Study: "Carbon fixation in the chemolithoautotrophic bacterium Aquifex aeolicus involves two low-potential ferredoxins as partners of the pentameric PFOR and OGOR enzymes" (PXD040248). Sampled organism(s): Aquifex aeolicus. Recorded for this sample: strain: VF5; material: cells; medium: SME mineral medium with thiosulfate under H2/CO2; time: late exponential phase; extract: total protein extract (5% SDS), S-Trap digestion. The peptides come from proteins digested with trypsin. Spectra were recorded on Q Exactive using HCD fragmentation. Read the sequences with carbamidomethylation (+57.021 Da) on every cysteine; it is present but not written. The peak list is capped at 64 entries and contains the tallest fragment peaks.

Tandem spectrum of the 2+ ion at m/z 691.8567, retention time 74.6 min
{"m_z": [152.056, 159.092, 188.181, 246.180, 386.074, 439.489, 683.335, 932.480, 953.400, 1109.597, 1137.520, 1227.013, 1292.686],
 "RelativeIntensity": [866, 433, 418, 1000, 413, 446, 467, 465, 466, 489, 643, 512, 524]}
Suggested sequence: WSDGLHQAIEVK
Confidence in the match: 60%
Other contenders: something unlisted (prob. 40%)
Annotation:
159.092 → W immonium
246.180 → y2
683.335 → p-NH3++
1109.597 → y10
1137.520 → b10